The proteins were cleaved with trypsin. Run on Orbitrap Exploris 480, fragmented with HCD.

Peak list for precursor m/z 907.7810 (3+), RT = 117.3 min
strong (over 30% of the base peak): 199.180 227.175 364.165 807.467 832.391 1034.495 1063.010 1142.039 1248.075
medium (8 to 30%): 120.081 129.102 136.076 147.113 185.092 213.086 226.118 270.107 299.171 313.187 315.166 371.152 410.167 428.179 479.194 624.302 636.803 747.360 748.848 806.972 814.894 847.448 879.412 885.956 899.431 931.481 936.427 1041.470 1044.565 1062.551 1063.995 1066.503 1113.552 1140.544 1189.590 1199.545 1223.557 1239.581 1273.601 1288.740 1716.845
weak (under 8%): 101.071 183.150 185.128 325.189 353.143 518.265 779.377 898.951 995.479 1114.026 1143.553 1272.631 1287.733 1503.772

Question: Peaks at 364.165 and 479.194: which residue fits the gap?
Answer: A residue mass of 115.027, that of aspartate (D), matches the observed gap of 115.029.

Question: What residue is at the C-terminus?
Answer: K, lysine.

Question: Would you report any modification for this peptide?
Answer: Yes. To be listed: carbamidomethylation on C24.

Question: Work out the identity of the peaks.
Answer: {"imm(F)": 120.081, "y1-H2O": 129.102, "imm(Y)": 136.076, "y1": 147.113, "internal-PD-CO": 185.092, "a2": 199.180, "internal-PD": 213.086, "b2": 227.175, "internal-PDG": 270.107, "y3": 364.165, "internal-PDGTG": 428.179, "y4": 479.194, "y10 2+": 636.803, "y13 2+": 779.377, "y14 2+": 814.894, "y23 3+": 832.391, "y7": 847.448, "y15 2+": 879.412, "y16 2+": 936.427, "y18 2+": 1034.495, "y19 2+": 1063.010, "b21-NH3 2+": 1113.552, "y21 2+": 1142.039, "y22 2+": 1199.545, "y23-NH3 2+": 1239.581, "y23 2+": 1248.075}

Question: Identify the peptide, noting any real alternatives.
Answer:
- IIPDGTGPVNEAGLDFYDRLVDGC[+57.0215]K | 99%